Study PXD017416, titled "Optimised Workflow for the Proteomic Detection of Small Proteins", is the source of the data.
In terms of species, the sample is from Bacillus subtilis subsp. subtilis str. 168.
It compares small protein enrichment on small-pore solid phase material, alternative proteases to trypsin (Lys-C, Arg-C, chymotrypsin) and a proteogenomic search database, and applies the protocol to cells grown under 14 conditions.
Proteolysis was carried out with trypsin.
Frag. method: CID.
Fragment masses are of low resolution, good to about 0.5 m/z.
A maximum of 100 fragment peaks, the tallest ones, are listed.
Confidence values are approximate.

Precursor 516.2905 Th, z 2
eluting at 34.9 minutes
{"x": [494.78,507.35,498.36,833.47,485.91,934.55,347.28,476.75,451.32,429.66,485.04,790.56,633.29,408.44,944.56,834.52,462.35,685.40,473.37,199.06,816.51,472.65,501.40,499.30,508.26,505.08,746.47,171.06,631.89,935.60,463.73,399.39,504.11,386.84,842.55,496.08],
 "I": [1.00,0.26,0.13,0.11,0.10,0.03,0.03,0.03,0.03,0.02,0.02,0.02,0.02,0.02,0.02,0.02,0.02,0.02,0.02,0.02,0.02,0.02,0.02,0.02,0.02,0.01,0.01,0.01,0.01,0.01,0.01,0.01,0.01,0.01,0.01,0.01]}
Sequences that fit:
1) PTSLK(+43.01)DTVK [85%]
2) something unlisted [15%]
Elemental formula: C44H78N12O16
Precursor error: +0.6 ppm
Protein: Glyoxal reductase (yvgN, O32210)
Measured neutral mass: 1030.566 Da
Fragment matches:
ion	m/z
y3	347.28
y7-H2O++	408.44
y4	462.35
parent-H2O++	507.35
y5	633.29
b6	685.40
y7	833.47
y7 isotope	834.52
y8	934.55
y8 isotope	935.60